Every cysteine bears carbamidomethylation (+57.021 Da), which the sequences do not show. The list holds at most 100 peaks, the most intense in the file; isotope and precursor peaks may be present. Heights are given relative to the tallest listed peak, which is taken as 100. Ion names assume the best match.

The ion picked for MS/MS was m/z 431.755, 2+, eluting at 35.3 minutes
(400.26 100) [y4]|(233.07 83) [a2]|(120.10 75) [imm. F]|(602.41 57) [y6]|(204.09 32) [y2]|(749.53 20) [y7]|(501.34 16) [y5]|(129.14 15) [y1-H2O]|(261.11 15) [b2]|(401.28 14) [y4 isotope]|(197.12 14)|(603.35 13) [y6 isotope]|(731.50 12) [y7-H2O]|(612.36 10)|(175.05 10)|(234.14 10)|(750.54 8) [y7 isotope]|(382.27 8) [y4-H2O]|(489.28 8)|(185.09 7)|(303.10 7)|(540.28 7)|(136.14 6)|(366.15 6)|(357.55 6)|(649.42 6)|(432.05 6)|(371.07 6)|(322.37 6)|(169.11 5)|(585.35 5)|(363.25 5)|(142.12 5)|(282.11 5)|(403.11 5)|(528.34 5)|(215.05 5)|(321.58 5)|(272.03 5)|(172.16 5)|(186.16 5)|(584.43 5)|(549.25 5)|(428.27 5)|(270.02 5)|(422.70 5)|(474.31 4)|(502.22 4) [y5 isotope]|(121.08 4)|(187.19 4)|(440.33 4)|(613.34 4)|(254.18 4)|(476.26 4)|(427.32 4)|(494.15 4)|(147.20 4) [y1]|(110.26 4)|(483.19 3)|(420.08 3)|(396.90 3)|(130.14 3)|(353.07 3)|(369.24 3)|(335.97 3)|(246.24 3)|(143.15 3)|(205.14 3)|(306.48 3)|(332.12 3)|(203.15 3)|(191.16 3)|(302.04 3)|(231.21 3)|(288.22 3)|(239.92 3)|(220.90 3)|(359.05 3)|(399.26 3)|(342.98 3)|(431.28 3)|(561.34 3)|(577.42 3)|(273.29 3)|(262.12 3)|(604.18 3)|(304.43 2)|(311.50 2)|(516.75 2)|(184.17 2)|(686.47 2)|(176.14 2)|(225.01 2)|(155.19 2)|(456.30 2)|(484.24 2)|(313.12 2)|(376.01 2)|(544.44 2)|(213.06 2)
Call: IFTTPVGK (confidence 0.99)
Mods: none
Calculated mass: 861.4960 Da
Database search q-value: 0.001

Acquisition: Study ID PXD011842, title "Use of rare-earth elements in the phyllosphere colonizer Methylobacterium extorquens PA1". The biological material was derived from Methylorubrum extorquens PA1. Recorded for this sample: strain: PA1; material: bacterial cells. Digestion was done with trypsin. The instrument in this experiment was Orbitrap Fusion; ions were fragmented by HCD. MS2 resolution: low (0.5 m/z tolerance).